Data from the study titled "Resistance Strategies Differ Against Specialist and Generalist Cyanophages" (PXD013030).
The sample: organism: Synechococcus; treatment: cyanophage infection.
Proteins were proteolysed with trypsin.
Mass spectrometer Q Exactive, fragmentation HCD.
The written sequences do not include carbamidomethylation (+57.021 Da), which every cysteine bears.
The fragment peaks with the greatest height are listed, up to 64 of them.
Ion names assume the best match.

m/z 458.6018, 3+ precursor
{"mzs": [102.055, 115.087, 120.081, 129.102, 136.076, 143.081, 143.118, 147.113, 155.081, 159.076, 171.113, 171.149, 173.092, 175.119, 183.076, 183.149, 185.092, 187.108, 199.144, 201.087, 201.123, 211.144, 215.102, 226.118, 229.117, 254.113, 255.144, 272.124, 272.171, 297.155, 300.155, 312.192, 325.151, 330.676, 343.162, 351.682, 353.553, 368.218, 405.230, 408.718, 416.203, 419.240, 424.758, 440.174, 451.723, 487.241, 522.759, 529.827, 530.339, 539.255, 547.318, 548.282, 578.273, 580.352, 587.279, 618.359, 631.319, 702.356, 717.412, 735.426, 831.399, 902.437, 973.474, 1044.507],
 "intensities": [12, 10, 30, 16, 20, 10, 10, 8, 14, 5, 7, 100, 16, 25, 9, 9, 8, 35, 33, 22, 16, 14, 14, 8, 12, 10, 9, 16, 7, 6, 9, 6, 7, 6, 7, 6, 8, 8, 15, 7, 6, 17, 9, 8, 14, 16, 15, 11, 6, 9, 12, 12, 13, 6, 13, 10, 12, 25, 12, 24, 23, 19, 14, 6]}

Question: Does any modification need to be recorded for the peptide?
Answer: None.

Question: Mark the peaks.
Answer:
y1+ 175.119
a2+ 187.108
b2+ 215.102
y2-NH3+ 255.144
y2+ 272.171
y9+++ 353.553
y6++ 368.218
y7++ 424.758
y9++ 529.827
y10++ 580.352
y6-H2O+ 717.412
y6+ 735.426

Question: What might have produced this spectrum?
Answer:
1) DVTPLLPTHKPR (0.99)